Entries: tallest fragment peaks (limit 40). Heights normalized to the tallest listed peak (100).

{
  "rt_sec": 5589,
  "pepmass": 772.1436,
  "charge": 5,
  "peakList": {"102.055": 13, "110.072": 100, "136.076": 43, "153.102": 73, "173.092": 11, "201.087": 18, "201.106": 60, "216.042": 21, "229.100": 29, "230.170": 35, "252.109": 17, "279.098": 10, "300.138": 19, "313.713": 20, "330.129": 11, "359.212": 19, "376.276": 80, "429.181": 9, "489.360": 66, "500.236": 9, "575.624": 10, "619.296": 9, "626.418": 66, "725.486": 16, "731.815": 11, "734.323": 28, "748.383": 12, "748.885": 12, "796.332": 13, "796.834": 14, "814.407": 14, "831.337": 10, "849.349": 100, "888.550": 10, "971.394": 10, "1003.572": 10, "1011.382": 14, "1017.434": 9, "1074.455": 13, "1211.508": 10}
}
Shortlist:
- [TMT6plex]-EMEDDPAGHHNEY[Phospho]EGIPMAEEYDYVHLK[TMT6plex] [moderate, 75%]
- [TMT6plex]-EMEDDPAGHHNEYEGIPMAEEY[Phospho]DYVHLK[TMT6plex] [very low, 25%]
Too few site-determining ions to place the modification firmly.
Protein's organism: Homo sapiens; Observed mass: 3855.682 Da
Annotated peaks (first sequence): 376.276 is y1, 489.360 is y2, 626.418 is y3, 313.713 is y3++, 725.486 is y4, 888.550 is y5, 1003.572 is y6, 748.383 is y10++, 359.212 is b1, 619.296 is b3, 734.323 is b4, 849.349 is b5, 1017.434 is b7, 1074.455 is b8, 1211.508 is b9, 731.815 is b11++, 796.332 is b12++, 831.337 is b5-H2O, 173.092 is int. AE-CO, 201.087 is int. AE, 201.106 is int. PM-CO, 229.100 is int. PM, 252.109 is int. HN, 279.098 is int. YD, 300.138 is int. PMA, 330.129 is int. AEE, 429.181 is int. PMAE, 500.236 is int. PAGHH, 102.055 is immonium E, 110.072 is immonium H, 136.076 is immonium Y, 216.042 is immonium Y(ph), 230.170 is whole tag, 748.885 is y10++ 13C, 796.834 is b12++ 13C

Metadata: The sample was obtained from Homo sapiens. The study examines tyrosine kinase signaling networks downstream of HER2 inhibition in HER2-positive breast cancer cells, using a HER2-targeting DARPin, to look for a common adaptive response program. Phosphotyrosine peptides were enriched and quantified label-free by LC-MS. Tryptic digestion, phosphotyrosine immunoprecipitation followed by IMAC enrichment; label-free LC-MS/MS on a Q Exactive. Sample details: material: epithelial cells; health: HER2-positive breast cancer; extract: phosphotyrosine immunoprecipitation and IMAC phosphopeptide enrichment. The peptides result from digestion with trypsin. Acquisition details: instrument Q Exactive, fragmentation HCD.